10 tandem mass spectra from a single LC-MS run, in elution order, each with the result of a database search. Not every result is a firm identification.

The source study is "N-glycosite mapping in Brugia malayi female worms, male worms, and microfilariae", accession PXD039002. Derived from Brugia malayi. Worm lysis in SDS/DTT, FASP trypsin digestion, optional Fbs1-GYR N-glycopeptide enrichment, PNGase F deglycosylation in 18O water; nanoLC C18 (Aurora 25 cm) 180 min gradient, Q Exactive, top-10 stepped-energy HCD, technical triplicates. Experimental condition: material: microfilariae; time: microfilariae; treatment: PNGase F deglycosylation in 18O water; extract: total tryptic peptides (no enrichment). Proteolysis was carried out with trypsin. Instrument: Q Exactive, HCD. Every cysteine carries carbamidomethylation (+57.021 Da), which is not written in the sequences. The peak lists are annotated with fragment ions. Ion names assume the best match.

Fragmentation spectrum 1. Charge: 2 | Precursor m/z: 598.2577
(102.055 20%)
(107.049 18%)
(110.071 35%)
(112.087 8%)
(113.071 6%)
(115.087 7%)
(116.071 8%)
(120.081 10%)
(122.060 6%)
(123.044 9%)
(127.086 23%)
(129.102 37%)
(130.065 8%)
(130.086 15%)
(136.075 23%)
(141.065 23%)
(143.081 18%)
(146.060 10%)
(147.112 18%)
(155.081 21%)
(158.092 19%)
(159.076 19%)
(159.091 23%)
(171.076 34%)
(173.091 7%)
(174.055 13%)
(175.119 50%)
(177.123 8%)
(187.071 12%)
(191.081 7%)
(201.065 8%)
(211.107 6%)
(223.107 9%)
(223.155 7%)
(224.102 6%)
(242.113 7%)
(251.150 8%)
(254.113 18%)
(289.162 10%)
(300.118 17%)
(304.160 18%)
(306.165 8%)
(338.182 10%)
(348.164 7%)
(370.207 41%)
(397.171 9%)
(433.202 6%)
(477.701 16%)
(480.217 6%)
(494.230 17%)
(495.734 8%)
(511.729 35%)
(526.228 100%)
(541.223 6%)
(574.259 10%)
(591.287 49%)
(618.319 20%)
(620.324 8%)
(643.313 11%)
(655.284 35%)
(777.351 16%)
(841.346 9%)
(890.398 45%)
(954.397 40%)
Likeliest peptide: no reliable match

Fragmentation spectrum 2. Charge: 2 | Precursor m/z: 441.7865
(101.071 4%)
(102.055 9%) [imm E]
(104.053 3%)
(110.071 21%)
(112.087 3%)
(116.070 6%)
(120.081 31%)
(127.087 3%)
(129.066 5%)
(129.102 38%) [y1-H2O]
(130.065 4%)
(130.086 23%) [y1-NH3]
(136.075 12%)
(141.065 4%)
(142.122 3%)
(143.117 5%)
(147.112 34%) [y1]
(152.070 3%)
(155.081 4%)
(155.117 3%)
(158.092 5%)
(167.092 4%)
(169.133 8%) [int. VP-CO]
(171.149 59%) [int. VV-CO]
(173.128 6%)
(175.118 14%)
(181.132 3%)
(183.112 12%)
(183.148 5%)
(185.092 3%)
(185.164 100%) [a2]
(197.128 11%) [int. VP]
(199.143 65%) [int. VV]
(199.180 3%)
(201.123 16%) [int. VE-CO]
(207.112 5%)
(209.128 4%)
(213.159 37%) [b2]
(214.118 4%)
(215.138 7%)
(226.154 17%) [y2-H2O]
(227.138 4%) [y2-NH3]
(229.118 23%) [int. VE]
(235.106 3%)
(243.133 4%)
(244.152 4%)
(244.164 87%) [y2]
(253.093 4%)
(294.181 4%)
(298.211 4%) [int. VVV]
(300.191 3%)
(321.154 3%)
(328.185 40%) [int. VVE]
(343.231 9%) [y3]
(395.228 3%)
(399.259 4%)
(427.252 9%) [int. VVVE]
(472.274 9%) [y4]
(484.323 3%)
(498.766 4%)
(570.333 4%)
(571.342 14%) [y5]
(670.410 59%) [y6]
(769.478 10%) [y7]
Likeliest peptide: IVVVEVPK
Confidence: near certain, 99%
Not ruled out: -
Modifications: none
Elemental formula: C42H75N9O11
Monoisotopic mass: 881.5586 Da
Order taken from the database: none

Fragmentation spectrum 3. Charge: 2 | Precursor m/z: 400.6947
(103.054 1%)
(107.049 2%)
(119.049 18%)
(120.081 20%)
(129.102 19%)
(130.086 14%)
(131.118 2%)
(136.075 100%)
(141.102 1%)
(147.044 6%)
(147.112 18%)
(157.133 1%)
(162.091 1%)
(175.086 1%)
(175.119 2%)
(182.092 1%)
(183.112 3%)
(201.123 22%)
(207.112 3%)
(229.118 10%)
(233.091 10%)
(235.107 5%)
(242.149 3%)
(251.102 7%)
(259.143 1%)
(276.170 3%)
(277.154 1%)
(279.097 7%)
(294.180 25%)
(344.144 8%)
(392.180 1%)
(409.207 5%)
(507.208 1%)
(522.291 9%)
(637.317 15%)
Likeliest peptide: unknown

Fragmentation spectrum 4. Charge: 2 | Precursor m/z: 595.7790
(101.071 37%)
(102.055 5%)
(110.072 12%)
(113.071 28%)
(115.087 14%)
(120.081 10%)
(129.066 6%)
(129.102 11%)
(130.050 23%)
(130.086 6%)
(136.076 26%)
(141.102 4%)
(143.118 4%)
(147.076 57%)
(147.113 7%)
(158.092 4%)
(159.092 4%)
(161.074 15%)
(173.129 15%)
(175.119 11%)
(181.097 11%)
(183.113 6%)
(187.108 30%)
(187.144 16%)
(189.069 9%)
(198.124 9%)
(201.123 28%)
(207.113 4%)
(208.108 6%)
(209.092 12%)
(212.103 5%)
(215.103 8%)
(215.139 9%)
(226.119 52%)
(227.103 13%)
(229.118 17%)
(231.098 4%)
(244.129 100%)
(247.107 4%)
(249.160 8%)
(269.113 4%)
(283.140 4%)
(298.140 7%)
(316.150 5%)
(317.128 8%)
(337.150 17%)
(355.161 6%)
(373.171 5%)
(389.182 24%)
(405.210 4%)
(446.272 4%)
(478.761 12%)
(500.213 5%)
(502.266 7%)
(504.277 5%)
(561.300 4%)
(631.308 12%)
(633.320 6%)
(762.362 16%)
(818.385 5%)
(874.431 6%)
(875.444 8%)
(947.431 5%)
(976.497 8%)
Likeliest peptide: unassigned

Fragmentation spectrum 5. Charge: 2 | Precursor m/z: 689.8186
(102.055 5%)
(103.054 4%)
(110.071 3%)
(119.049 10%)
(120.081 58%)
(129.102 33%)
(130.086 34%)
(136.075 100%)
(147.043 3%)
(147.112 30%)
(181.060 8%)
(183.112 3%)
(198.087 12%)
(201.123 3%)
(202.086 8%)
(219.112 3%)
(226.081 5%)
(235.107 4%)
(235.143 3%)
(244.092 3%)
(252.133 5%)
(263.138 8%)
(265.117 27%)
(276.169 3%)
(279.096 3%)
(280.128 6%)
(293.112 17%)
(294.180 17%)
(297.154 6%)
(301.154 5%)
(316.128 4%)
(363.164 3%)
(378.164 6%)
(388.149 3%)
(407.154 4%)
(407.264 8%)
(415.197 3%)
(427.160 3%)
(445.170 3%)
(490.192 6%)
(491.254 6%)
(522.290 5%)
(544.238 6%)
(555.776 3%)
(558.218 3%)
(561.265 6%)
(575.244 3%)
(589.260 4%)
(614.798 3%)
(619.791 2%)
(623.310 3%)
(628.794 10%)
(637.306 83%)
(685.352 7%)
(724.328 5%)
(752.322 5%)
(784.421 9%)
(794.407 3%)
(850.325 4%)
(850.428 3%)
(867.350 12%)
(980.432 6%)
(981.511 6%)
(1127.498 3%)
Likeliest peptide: unidentified

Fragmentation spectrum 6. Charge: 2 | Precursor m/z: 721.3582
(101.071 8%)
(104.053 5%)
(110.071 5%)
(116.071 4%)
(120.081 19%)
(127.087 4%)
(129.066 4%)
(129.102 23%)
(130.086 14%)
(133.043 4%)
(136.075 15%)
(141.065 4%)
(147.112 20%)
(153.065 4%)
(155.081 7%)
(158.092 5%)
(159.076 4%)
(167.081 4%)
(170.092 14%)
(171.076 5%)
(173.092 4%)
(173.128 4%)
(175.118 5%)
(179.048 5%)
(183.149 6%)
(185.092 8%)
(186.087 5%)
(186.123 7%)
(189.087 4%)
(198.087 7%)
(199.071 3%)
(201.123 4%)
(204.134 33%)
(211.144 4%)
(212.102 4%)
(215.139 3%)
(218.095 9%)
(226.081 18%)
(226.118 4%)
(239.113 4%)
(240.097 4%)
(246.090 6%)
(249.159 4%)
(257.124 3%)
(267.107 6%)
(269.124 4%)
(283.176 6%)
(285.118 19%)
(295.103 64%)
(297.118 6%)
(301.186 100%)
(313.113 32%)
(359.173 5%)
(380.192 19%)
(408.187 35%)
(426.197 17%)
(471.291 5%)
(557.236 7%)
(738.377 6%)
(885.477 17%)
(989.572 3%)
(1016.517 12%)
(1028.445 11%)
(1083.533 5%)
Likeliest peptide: no confident match

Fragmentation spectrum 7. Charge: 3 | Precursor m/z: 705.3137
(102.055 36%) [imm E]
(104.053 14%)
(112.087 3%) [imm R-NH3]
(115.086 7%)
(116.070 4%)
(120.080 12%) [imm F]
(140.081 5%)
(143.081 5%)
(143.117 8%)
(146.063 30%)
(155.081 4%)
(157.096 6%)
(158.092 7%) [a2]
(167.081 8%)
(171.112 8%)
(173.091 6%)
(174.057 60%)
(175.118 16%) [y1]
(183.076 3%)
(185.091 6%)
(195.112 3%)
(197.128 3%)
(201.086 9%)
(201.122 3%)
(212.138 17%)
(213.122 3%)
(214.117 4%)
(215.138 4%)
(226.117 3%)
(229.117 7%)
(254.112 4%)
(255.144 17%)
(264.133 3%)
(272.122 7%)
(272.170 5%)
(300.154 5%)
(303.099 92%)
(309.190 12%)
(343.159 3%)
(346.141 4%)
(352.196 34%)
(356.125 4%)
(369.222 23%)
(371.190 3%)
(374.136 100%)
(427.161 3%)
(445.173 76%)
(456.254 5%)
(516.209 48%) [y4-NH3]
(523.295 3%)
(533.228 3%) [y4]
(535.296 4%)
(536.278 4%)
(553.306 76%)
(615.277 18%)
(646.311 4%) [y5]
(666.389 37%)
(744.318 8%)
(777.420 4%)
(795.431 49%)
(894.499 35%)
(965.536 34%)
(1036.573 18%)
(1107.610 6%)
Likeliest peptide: NAFQCFDVDNSGLLNEDR
Confidence: toss-up, 40%
Not ruled out: -

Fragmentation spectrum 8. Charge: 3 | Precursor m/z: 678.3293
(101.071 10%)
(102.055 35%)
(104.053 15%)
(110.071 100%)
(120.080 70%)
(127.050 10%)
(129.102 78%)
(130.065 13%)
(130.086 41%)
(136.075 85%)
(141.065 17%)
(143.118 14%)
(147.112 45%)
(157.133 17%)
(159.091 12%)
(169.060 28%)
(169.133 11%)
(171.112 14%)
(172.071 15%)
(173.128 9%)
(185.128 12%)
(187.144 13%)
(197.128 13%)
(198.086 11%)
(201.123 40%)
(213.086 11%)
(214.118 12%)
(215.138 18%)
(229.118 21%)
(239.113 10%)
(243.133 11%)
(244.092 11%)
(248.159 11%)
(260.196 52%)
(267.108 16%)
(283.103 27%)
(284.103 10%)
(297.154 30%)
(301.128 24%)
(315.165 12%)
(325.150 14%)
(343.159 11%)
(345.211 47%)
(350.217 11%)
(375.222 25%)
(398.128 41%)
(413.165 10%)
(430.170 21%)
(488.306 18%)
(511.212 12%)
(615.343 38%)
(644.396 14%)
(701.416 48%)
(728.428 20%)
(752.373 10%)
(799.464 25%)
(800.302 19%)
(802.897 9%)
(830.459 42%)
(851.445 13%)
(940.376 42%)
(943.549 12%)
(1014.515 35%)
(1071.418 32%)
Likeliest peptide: none found

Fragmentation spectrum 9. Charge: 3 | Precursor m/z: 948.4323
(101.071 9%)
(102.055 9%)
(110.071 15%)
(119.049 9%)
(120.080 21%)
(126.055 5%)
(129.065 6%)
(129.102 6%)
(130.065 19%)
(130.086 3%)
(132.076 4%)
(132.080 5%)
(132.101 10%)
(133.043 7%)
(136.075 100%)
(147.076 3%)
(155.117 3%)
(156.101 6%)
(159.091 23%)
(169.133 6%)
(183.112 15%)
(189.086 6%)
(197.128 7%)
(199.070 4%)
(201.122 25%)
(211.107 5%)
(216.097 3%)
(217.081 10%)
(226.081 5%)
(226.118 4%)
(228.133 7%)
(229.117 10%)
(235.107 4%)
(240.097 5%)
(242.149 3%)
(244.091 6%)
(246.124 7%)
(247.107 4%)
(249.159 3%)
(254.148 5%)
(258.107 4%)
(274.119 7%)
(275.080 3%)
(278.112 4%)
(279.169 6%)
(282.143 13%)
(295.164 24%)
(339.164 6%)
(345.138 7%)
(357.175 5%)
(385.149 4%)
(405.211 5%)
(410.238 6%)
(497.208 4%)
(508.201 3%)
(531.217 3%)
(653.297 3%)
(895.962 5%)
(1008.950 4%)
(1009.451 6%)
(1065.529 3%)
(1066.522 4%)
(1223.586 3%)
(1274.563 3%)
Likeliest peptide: unknown

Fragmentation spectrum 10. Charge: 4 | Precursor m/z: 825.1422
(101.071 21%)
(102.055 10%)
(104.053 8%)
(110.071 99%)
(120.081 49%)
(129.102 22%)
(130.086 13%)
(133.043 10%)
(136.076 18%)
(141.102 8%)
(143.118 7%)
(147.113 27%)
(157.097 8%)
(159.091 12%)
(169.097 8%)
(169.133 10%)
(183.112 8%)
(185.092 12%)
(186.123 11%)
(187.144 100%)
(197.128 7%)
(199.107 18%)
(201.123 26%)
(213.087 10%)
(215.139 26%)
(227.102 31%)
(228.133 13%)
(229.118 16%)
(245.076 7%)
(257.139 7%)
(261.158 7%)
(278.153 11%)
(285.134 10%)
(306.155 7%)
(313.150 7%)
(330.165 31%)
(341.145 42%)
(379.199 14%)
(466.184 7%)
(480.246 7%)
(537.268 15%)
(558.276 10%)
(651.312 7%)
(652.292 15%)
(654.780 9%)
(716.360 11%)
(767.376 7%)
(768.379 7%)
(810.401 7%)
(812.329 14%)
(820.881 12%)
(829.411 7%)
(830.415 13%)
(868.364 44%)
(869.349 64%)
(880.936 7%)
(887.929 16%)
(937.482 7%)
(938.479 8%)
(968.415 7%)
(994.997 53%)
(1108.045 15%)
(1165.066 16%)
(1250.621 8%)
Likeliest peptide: no peptide assigned